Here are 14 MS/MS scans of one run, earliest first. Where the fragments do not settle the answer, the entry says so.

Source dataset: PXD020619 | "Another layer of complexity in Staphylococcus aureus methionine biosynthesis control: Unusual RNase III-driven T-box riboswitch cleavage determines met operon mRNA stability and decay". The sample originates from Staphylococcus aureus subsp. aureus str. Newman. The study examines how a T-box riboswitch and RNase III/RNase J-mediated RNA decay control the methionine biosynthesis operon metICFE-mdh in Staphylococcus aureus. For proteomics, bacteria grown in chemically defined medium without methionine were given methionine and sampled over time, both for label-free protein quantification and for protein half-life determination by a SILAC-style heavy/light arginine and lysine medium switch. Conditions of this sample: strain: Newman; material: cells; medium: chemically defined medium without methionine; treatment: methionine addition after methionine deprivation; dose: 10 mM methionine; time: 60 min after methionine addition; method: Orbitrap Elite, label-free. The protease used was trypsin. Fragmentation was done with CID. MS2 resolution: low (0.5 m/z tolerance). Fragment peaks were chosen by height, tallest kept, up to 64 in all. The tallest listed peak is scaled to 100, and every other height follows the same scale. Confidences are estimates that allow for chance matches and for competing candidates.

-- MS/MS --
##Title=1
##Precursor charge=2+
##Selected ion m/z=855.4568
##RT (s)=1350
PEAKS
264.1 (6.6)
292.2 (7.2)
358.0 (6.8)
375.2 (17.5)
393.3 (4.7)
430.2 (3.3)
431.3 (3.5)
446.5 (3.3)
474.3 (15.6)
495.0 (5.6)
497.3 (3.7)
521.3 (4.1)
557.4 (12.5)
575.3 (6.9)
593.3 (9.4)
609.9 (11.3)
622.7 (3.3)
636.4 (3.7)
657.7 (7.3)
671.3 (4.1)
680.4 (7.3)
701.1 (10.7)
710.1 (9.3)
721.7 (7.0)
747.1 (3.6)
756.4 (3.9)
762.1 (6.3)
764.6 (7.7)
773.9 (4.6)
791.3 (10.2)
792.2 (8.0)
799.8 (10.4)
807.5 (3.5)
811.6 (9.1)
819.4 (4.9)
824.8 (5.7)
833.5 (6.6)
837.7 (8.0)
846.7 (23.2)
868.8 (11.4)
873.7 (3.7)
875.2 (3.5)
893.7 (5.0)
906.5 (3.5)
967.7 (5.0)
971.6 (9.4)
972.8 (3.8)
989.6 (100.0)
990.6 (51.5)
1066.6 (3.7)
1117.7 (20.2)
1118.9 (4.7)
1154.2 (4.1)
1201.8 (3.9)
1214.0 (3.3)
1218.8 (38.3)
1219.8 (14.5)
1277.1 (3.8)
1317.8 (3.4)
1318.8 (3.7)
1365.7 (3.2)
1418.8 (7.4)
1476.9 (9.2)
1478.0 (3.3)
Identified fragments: {"764.6": "y7", "989.6": "y9", "1117.7": "y10", "1218.8": "y11", "609.9": "y11(2+)", "1317.8": "y12", "1418.8": "y13", "710.1": "y13(2+)", "292.2": "b2", "393.3": "b3", "593.3": "b5", "1476.9": "b13", "971.6": "y9-H2O", "1201.8": "y11-NH3", "701.1": "y13-H2O(2+)", "375.2": "b3-H2O", "474.3": "b4-H2O", "846.7": "prec-H2O(2+)", "972.8": "y9-H2O iso1", "990.6": "y9 iso1", "1219.8": "y11 iso1", "1478.0": "b13 iso1"}
Top candidate: (cam)-AYTVTKPQTTQTVSK
ID confidence: fair
Next best: nothing close

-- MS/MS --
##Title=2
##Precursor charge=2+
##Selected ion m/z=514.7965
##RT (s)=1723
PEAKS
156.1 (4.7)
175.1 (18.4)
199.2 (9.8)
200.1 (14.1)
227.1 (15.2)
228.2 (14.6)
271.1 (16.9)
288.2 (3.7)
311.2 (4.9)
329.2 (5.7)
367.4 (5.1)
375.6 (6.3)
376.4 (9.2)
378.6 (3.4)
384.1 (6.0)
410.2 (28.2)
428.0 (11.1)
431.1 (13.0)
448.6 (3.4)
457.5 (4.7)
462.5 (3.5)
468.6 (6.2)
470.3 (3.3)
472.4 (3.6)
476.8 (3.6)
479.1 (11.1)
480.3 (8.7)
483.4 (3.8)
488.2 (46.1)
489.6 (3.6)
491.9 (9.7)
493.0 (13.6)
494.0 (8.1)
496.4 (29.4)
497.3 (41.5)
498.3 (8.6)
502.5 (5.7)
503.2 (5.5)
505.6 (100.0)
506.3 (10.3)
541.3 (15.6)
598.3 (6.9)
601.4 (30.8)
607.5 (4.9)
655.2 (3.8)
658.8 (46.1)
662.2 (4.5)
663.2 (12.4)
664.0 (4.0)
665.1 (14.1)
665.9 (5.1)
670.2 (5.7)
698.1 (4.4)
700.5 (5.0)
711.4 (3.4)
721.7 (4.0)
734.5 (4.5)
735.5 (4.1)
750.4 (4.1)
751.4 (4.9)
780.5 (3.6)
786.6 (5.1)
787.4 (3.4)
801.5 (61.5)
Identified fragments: {"175.1": "y1", "431.1": "y3", "488.2": "y4", "601.4": "y5", "700.5": "y6", "801.5": "y7", "228.2": "b2", "329.2": "b3", "541.3": "b5", "598.3": "b6", "311.2": "b3-H2O", "410.2": "b4-H2O", "200.1": "a2", "505.6": "prec-H2O(2+)"}
Top candidate: (cam)-AVTVIGQQR
ID confidence: tentative
Next best: nothing close

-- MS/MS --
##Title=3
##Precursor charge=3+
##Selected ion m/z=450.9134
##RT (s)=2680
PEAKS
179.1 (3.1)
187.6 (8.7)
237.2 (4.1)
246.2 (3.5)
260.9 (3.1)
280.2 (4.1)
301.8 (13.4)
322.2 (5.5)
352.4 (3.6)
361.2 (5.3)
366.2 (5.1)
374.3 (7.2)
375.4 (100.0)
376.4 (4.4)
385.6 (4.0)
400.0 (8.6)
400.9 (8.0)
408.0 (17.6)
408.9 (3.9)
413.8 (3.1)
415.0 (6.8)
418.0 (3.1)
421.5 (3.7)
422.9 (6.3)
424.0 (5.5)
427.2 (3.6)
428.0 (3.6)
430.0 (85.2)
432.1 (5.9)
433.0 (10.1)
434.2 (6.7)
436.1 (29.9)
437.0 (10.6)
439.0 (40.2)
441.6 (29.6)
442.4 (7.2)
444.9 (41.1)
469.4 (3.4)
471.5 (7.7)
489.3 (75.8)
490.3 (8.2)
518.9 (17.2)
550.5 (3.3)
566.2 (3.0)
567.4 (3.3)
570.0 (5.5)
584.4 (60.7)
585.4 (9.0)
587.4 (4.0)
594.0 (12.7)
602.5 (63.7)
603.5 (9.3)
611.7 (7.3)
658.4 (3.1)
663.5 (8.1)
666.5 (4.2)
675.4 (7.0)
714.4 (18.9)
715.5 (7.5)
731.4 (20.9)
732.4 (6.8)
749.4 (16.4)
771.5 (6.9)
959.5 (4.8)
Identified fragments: {"246.2": "y2", "374.3": "y3", "489.3": "y4", "602.5": "y5", "433.0": "y7(2+)", "518.9": "y9(2+)", "408.0": "y10(3+)", "471.5": "y4-H2O", "731.4": "b6-H2O", "594.0": "b10-H2O(2+)", "301.8": "y5(2+) or b5(2+)", "375.4": "b6(2+) or y6(2+)", "749.4": "b6 or y6", "444.9": "prec-H2O(3+)", "490.3": "y4 iso1", "603.5": "y5 iso1"}
Top candidate: EK(cam)ATDFIDKVK
ID confidence: tentative
Next best: (cam)-EKATDFIDKVK (speculative); E(cam)KATDFIDKVK (speculative)

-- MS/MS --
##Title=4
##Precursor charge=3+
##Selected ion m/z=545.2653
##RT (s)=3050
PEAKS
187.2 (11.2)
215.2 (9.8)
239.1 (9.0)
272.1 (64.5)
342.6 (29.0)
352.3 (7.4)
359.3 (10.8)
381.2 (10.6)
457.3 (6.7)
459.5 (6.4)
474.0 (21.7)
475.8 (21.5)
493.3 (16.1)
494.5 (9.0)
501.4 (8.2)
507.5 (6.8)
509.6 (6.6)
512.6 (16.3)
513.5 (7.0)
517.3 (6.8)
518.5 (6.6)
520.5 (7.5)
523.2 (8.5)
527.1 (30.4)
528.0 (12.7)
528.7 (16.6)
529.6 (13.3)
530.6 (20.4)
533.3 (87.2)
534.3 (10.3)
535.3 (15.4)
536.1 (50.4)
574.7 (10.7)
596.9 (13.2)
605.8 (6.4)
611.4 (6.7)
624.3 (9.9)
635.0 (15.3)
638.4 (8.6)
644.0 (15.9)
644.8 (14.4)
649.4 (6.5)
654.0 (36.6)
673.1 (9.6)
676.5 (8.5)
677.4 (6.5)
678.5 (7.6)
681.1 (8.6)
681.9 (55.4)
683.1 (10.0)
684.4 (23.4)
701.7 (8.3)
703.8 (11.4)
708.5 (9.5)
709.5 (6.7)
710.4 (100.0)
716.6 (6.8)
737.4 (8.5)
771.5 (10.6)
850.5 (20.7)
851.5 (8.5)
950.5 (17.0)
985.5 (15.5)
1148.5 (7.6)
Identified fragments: {"272.1": "y2", "649.4": "y5", "596.9": "y9(2+)", "654.0": "y10(2+)", "710.4": "y11(2+)", "215.2": "b2", "985.5": "b8", "493.3": "b8(2+)", "624.3": "b10(2+)", "681.9": "b11(2+)", "187.2": "a2"}
Top candidate: DVLNNDK(cam)EVYDPR
ID confidence: tentative
Next best: DVLNND(cam)KEVYDPR (speculative); DVLNNDKE(cam)VYDPR (speculative)

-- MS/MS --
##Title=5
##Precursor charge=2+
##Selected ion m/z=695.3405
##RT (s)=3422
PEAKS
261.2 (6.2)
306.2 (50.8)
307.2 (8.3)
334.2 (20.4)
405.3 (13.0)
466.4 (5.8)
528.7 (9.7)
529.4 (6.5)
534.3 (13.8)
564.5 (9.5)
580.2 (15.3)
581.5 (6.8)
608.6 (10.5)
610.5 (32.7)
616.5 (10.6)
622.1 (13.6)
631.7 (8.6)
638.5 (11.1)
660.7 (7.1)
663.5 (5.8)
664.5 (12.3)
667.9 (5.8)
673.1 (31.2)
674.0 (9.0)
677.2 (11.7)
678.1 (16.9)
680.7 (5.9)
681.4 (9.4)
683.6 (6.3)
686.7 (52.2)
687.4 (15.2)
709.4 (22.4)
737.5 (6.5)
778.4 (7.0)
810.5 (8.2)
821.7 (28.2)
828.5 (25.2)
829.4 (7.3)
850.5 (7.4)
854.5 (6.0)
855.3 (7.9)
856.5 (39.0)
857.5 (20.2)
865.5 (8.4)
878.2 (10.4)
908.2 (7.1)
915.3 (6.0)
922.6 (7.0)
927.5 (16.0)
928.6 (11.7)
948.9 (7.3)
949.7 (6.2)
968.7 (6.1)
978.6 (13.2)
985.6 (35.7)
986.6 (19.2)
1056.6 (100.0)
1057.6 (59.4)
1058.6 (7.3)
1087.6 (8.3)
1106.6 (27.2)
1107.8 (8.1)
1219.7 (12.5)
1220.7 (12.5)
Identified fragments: {"466.4": "y3", "709.4": "y5", "856.5": "y6", "985.6": "y7", "1056.6": "y8", "1219.7": "y9", "610.5": "y9(2+)", "334.2": "b2", "405.3": "b3", "534.3": "b4", "681.4": "b5", "810.5": "b6", "1087.6": "b8", "968.7": "y7-NH3", "663.5": "b5-H2O", "306.2": "a2", "686.7": "prec-H2O(2+)", "857.5": "y6 iso1", "986.6": "y7 iso1", "1057.6": "y8 iso1"}
Top candidate: (cam)-LYAEFENYKR
ID confidence: good
Next best: nothing close
PTMs: carbamidomethylation on the N-terminus
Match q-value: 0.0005
Protein: Protein GrpE (grpE, A6QHC4)

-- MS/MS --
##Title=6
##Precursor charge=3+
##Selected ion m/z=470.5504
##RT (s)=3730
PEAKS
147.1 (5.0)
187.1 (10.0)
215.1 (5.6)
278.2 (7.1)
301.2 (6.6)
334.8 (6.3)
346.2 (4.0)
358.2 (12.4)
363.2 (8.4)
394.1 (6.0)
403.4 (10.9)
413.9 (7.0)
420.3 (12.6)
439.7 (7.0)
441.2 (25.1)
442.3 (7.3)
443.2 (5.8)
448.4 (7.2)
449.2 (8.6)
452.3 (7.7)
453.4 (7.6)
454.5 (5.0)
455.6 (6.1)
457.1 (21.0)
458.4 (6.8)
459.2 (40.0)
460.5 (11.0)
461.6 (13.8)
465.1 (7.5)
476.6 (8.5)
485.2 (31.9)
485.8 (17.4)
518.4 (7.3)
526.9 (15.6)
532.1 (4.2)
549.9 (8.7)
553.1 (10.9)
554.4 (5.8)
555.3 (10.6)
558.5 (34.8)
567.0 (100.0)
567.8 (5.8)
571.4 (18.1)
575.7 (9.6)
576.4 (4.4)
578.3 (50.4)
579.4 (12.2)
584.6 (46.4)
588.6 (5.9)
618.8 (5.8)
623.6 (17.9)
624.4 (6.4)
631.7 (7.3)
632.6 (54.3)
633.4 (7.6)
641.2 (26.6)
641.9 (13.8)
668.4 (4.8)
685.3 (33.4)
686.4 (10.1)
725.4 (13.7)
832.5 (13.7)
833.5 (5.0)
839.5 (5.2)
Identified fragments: {"147.1": "y1", "278.2": "y2", "441.2": "y3", "578.3": "y4", "725.4": "y5", "363.2": "y5(2+)", "839.5": "y6", "420.3": "y6(2+)", "526.9": "y8(2+)", "575.7": "y9(2+)", "358.2": "b3", "571.4": "b5", "685.3": "b6", "832.5": "b7", "485.2": "b8(2+)", "567.0": "b9(2+)", "632.6": "b10(2+)", "442.3": "y3 iso1", "579.4": "y4 iso1", "686.4": "b6 iso1", "833.5": "b7 iso1"}
Top candidate: M(ox)ID(-h2o)VNNFHYMK
ID confidence: fair
Next best: nothing close

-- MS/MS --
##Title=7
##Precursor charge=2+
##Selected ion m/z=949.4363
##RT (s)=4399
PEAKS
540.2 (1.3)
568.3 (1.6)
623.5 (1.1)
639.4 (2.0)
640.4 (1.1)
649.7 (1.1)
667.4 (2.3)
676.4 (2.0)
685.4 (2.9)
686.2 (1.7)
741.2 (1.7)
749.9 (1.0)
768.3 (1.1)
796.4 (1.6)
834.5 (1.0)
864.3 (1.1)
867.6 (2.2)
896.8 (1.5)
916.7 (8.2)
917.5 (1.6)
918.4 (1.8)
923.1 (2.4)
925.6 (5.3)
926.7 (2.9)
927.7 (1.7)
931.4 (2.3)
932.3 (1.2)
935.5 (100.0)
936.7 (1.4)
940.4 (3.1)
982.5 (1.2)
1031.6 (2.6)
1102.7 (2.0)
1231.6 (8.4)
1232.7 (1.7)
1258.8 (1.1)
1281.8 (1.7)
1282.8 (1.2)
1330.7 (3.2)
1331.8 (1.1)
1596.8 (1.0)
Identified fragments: {"916.7": "y8", "1031.6": "y9", "1102.7": "y10", "1231.6": "y11", "1330.7": "y12", "667.4": "b6", "867.6": "b8", "639.4": "a6", "940.4": "prec-H2O(2+)", "1232.7": "y11 iso1", "1331.8": "y12 iso1"}
Top candidate: M(ox)T(-h2o)LSHVEADEFSTFASK
ID confidence: speculative
Next best: nothing close

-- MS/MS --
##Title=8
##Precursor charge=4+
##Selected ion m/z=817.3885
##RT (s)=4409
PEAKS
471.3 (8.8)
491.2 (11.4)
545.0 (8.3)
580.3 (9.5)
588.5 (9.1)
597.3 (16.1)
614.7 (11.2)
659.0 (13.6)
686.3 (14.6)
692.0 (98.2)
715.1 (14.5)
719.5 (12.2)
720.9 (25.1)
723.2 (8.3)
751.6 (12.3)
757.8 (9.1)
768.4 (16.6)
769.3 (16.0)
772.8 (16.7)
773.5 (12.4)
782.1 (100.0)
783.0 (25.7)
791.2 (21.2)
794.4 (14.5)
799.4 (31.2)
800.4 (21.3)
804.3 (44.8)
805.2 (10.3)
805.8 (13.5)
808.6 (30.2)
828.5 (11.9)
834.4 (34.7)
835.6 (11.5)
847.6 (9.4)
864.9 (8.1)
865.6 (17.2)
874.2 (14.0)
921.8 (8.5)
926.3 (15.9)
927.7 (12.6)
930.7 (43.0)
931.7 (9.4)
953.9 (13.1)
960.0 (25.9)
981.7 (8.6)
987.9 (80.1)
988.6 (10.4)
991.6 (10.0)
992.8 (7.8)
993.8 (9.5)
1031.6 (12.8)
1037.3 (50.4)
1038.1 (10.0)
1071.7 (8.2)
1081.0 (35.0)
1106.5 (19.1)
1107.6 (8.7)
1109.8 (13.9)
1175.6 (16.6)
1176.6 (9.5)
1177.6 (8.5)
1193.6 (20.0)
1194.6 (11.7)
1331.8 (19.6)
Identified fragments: {"491.2": "y4", "719.5": "y6", "834.4": "y7", "1106.5": "y10", "1193.6": "y11", "597.3": "y11(2+)", "804.3": "y15(2+)", "981.7": "y19(2+)", "782.1": "b15(2+)", "874.2": "b17(2+)", "930.7": "b18(2+)", "987.9": "b19(2+)", "1037.3": "b20(2+)", "1081.0": "b21(2+)", "1109.8": "b22(2+)", "1331.8": "b26(2+)", "1175.6": "y11-H2O", "835.6": "y7 iso1", "1107.6": "y10 iso1", "1176.6": "y11-H2O iso1", "1194.6": "y11 iso1"}
Top candidate: DGEDFKRPSSVSGSIPSIN(deam)VSGSQDNNTTNR
ID confidence: fair
Next best: DGEDFKRPSSVSGSIPSINVSGSQDNNTTNR as its M+1 isotope (speculative)
Protein: Penicillin binding protein 2 (pbpB, A0A0H3KCS5)

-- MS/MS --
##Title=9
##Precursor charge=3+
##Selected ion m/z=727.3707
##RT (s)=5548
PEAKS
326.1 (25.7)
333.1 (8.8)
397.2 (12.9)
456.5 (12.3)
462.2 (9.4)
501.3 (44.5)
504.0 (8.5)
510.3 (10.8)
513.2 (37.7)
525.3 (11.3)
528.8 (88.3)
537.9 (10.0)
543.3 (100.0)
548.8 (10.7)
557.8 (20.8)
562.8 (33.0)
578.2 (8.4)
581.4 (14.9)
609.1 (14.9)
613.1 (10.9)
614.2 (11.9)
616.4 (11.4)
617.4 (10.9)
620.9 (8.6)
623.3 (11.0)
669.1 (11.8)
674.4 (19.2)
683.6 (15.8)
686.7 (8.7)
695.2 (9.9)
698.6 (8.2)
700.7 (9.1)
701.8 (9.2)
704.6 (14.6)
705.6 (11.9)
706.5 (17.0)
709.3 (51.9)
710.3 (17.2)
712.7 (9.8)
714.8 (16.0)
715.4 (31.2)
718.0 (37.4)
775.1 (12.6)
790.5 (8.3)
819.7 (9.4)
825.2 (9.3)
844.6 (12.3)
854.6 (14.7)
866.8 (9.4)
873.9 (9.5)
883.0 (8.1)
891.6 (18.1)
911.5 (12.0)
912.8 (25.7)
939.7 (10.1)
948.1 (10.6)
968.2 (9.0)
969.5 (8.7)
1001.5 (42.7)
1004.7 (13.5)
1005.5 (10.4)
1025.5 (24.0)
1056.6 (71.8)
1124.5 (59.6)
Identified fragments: {"616.4": "y6", "715.4": "y7", "844.6": "y8", "1056.6": "y10", "528.8": "y10(2+)", "1025.5": "b8", "513.2": "b8(2+)", "1124.5": "b9", "562.8": "b9(2+)", "669.1": "b11(2+)", "883.0": "b15(2+)", "911.5": "b16(2+)", "968.2": "b17(2+)", "709.3": "b5-NH3", "710.3": "b5-NH3 iso1"}
Top candidate: (cam)-SYM(ox)DRGELVPDEVTVGIVK
ID confidence: fair
Next best: SYM(ox)D(cam)RGELVPDEVTVGIVK (speculative)

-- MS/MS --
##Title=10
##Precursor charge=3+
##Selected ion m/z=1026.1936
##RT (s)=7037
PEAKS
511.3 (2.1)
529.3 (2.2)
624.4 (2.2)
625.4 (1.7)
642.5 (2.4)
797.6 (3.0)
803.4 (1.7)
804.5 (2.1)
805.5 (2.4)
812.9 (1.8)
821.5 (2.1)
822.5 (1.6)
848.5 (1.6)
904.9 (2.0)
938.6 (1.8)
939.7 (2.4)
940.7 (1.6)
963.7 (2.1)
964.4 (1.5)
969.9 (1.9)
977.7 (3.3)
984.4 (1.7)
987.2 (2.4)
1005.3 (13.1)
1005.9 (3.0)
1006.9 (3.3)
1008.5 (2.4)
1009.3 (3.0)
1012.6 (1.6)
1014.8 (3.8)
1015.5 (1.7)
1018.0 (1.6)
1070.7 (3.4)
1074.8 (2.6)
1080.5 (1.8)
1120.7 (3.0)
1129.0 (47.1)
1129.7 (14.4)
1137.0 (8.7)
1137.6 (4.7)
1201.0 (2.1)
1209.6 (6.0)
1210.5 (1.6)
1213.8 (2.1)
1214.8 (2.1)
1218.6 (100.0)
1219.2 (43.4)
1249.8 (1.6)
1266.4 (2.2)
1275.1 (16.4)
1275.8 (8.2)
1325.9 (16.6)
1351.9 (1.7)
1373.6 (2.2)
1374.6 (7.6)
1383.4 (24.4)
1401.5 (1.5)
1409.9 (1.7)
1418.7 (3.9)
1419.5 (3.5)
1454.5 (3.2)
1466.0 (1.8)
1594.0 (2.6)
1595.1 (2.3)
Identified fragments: {"1070.7": "y9", "1014.8": "y17(2+)", "1137.0": "y19(2+)", "1218.6": "y20(2+)", "1275.1": "y21(2+)", "529.3": "b6", "642.5": "b7", "805.5": "b8", "511.3": "b6-H2O", "624.4": "b7-H2O"}
Top candidate: VAAADTIYPFTQAENVW(ox)LPNKNDIIEK
ID confidence: speculative
Next best: VAAADTIYP(ox)FTQAENVWLPNKNDIIEK (speculative)

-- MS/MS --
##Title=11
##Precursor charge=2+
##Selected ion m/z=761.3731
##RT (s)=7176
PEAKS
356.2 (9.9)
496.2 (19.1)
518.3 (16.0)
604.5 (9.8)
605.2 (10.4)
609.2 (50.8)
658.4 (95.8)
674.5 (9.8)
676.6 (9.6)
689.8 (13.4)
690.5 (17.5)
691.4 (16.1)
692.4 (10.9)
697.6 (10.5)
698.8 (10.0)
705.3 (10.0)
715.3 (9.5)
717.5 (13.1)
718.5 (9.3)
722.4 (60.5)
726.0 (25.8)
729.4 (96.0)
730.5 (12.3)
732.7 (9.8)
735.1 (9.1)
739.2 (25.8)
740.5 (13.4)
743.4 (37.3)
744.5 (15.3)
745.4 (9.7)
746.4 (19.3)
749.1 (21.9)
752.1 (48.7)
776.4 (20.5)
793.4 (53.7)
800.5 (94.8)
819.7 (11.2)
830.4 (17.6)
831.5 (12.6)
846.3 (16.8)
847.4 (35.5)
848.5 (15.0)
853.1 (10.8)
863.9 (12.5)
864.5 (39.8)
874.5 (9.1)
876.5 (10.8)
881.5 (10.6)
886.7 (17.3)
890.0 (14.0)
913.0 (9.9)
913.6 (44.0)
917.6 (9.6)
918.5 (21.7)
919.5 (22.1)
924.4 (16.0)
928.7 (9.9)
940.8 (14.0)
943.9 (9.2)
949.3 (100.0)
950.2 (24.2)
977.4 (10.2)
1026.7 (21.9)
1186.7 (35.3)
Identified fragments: {"658.4": "y6", "729.4": "y7", "800.5": "y8", "913.6": "y9", "1026.7": "y10", "1186.7": "y11", "496.2": "b3", "609.2": "b4", "722.4": "b5", "793.4": "b6", "864.5": "b7", "846.3": "b7-H2O", "752.1": "prec-H2O(2+)", "730.5": "y7 iso1"}
Top candidate: (cam)-FMC(cam)LIAAPEGVEK
ID confidence: tentative
Next best: FM(cam)C(cam)LIAAPEGVEK (speculative)

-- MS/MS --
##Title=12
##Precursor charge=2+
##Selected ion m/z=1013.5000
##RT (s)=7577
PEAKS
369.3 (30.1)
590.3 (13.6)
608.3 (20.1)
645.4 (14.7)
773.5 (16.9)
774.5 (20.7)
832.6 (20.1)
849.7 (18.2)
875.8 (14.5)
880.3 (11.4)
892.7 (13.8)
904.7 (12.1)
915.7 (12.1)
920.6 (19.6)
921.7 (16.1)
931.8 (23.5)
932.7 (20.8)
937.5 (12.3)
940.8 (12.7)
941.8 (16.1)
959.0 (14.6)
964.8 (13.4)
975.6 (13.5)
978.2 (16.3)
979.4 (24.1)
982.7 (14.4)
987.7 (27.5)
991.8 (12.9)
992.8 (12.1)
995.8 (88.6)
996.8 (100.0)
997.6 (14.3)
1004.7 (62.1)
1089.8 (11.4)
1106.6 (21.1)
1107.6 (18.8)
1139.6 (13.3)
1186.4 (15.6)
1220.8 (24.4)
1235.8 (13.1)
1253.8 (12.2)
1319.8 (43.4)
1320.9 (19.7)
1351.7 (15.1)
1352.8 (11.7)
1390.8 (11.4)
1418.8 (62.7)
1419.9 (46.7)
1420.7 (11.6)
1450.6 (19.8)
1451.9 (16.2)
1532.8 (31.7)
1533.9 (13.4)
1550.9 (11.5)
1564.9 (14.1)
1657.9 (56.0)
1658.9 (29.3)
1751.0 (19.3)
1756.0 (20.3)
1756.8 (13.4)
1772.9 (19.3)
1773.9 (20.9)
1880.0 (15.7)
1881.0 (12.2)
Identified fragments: none made
Top candidate: unassigned

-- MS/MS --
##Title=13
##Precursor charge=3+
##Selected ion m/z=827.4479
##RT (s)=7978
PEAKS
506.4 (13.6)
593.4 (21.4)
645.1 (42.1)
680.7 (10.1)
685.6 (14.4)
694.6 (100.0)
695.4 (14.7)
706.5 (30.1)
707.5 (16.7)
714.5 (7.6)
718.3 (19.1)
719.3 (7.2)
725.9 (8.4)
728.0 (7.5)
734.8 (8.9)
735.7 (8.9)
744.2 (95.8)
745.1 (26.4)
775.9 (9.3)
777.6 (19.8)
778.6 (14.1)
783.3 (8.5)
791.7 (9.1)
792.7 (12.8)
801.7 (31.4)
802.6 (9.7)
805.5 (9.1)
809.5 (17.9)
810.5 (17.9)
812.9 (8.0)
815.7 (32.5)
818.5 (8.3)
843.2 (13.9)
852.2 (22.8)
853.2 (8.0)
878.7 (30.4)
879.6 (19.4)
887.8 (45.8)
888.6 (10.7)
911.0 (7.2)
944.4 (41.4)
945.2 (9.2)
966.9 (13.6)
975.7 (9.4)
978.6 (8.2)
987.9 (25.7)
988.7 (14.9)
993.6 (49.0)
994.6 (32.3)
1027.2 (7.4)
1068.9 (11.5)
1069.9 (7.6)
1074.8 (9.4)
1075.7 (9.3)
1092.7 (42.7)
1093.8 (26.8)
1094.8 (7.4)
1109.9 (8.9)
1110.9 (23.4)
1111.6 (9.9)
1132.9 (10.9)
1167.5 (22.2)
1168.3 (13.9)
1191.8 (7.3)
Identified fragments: {"506.4": "y4", "593.4": "y5", "706.5": "y6", "777.6": "y7", "993.6": "y9", "1092.7": "y10", "1191.8": "y11", "714.5": "b5", "645.1": "b11(2+)", "694.6": "b12(2+)", "744.2": "b13(2+)", "801.7": "b14(2+)", "852.2": "b15(2+)", "887.8": "b16(2+)", "944.4": "b17(2+)", "1110.9": "b20(2+)", "978.6": "b18-H2O(2+)", "878.7": "y8 or b16-H2O(2+)", "707.5": "y6 iso1", "994.6": "y9 iso1", "1093.8": "y10 iso1"}
Top candidate: KWVHYGLTSTDVVDTALSFVIK as its M+1 isotope
ID confidence: firm
Next best: nothing close
PTMs: none
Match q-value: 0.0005
Protein: Adenylosuccinate lyase (purB, Q99SX9)

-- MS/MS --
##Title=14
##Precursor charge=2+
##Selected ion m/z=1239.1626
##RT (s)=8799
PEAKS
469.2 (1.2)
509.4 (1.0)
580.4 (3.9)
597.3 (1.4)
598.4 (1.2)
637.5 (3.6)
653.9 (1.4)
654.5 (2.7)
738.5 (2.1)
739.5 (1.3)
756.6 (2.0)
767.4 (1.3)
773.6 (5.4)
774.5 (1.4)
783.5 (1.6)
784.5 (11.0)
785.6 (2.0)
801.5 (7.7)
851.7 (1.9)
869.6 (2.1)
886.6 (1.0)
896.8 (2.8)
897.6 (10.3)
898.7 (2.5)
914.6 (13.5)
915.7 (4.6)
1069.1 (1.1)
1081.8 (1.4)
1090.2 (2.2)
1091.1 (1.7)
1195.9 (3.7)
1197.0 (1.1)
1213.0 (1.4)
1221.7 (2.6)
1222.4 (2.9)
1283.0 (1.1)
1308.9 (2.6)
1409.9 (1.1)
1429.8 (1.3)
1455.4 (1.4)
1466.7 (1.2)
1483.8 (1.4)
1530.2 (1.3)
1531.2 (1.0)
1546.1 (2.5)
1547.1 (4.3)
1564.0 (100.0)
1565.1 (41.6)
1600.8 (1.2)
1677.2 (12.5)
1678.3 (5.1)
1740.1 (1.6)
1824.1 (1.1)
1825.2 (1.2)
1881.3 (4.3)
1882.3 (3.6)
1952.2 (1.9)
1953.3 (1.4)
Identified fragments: {"738.5": "y6", "851.7": "y7", "1195.9": "y10", "1308.9": "y11", "1564.0": "y14", "1677.2": "y15", "1881.3": "y17", "1090.2": "y21(2+)", "654.5": "b7", "801.5": "b8", "914.6": "b9", "1740.1": "b17", "1546.1": "y14-H2O", "1547.1": "y14-NH3", "580.4": "b6-NH3", "637.5": "b7-NH3", "784.5": "b8-NH3", "896.8": "b9-H2O", "897.6": "b9-NH3", "773.6": "a8", "739.5": "y6 iso1", "785.6": "b8-NH3 iso1", "898.7": "b9-NH3 iso1", "915.7": "b9 iso1", "1197.0": "y10 iso1", "1565.1": "y14 iso1", "1678.3": "y15 iso1", "1882.3": "y17 iso1"}
Top candidate: (cam)-LQGLGAGFIPGTLNTEIYDSIIK
ID confidence: tentative
Next best: nothing close